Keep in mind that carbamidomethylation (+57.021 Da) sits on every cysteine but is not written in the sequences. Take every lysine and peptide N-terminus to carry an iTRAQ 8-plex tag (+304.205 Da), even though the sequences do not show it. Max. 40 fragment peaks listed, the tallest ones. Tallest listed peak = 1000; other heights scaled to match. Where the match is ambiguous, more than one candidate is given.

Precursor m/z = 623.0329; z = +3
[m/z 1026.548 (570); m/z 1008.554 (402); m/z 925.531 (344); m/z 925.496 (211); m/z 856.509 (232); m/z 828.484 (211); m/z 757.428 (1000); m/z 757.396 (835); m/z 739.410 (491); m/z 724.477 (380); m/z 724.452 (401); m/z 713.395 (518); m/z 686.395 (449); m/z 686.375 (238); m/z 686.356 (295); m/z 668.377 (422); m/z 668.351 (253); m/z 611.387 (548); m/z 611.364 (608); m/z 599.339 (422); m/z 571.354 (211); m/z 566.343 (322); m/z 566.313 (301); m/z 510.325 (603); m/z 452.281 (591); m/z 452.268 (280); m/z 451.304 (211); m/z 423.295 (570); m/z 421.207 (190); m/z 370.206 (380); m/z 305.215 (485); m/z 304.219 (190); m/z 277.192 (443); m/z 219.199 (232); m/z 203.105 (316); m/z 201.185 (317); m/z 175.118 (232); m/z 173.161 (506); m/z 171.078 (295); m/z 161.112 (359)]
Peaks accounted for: none made
Assignment: unknown

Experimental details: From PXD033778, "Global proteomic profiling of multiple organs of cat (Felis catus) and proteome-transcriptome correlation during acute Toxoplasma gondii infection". Organism(s): Felis catus. Sample conditions: time: 7 days post-infection. Digestion was done with trypsin. Mass spectrometer: TripleTOF 5600.